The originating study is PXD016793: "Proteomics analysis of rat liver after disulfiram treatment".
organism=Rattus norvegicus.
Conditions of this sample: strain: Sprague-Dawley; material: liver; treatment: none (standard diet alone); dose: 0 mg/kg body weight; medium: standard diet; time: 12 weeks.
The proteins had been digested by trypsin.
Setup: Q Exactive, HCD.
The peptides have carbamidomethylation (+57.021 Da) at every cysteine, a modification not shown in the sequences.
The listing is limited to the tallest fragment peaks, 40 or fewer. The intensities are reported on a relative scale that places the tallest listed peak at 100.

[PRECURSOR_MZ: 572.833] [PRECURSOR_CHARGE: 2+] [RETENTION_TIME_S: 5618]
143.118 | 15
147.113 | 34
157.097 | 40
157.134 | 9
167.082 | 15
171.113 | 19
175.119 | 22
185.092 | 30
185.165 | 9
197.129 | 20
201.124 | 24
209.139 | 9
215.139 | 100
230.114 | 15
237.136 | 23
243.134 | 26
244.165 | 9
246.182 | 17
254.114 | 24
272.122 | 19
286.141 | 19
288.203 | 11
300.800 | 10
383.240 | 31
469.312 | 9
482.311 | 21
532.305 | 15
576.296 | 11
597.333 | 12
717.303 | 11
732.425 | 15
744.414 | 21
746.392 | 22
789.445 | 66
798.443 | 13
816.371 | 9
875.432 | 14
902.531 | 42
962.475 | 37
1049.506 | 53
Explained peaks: 147.11 -> y1 +K, 532.31 -> y5, 732.43 -> y7 +SL, 789.45 -> y8 +G, 902.53 -> y9 +I, 243.13 -> b2 +EI, 215.14 -> a2
Likeliest peptide: EIIGSLSNAIK
Chance of being right: 0.99
Modifications: none
Molecular formula: C50H89N13O17
Calculated monoisotopic mass: 1143.6499 Da
Bond coverage: 5 of 10
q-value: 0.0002
Precursor neutral mass: 1143.651 Da